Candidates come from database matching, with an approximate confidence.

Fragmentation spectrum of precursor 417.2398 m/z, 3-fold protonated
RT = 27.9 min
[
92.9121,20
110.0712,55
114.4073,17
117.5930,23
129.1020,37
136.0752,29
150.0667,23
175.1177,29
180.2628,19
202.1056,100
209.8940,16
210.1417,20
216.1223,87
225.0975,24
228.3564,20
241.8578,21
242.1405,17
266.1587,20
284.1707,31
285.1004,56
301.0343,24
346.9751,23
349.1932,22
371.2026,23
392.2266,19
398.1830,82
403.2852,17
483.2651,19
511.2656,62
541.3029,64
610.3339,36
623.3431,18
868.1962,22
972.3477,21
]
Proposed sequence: M[Oxidation]HLIVVGLSHK (confidence 0.99)
Mods: oxidation on M1; Monoisotopic mass: 1248.7013 Da; Error: -3.0 ppm; Intensity explained: 43%; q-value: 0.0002; Measured neutral mass: 1248.698 Da; Residues the ladder does not order: M1-H2, G7-L8, H10-K11
Assigned peaks: 110.07 (immonium H), 129.10 (y1-H2O), 266.16 (y2-H2O), 284.17 (y2), 285.10 (b2), 371.20 (y3), 398.18 (b3), 511.27 (b4), 541.30 (y5), 610.33 (b5), 623.34 (y6-NH3)

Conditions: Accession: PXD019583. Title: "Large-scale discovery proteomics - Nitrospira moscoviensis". The analysed material came from Nitrospira moscoviensis. The sample: run type: fraction series; strain: M-1; genome: NZ_CP011801.1; material: cells; medium: NOB mineral salts medium with nitrite; setting: membrane bioreactor, steady state; extract: soluble protein fraction, high pH reversed-phase fractionated; fraction: high pH fraction 7. Proteins were digested with trypsin. Instrument used: Q Exactive.